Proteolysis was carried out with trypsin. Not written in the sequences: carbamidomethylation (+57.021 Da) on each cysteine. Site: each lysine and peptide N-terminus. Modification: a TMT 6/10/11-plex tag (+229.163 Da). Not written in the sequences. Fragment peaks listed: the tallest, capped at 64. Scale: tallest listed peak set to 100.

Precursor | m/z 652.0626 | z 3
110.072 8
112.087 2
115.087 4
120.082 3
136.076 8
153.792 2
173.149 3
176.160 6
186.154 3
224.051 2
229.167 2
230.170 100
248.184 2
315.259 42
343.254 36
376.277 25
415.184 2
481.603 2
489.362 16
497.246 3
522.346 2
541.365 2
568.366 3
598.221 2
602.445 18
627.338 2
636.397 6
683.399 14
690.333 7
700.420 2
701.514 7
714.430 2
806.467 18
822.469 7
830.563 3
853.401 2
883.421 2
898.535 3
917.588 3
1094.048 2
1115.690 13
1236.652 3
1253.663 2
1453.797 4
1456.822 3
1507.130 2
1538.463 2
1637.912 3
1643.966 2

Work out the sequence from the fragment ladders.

With m/z 652.0626 and charge 3+, the precursor has a neutral mass of 1953.166 Da.

y series, read from the C-terminus, beginning at water plus a proton (19.018):
y1 376.277: +357.259 = K(+229.16)
y2 489.362: +113.085 = L/I
y3 602.445: +113.083 = L/I
y4 701.514: +99.069 = V
y5 830.563: +129.049 = E
y6 917.588: +87.025 = S
y8 1115.690: +198.102 = possibly P + T (order not shown)
Spacing between the final y ion and MH+: 838.48 = a gap (residues unknown)

b ladder, read from the N-terminal end, beginning with a proton (1.007):
b1 343.254: +342.247 = L/I with the terminal +229.16
b3 568.366: +225.112 = possibly P + Q (order not shown)
b4 683.399: +115.033 = D
b? 1253.663: +570.264 = a gap (residues unknown)

Across the two ladders, b 683.399 to the complement of y 1115.690: 156.09 = R

From these steps alone: L[225.112 Da]DR[198.102 Da]SEVLLK. Mass does not tell L from I, so L stands for either.

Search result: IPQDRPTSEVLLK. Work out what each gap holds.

225.112 = PQ (calculated 225.111)
198.102 = PT (calculated 198.100)
Calculated mass 1953.166 Da; observed 1953.166 Da.

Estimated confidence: near certain, 99%
Peak assignments: y1 (376.28), y2 (489.36), y3 (602.45), y4 (701.51), y5 (830.56), y6 (917.59), y8 (1115.69), y9++ (636.40), y12++ (806.47), b1 (343.25), b3 (568.37), b4 (683.40), b9 (1253.66), b9++ (627.34), b5-NH3 (822.47), b9-NH3 (1236.65), a1 (315.26), int. PTSE (415.18), int. PQDR (497.25), imm R-NH3 (112.09), whole tag (230.17)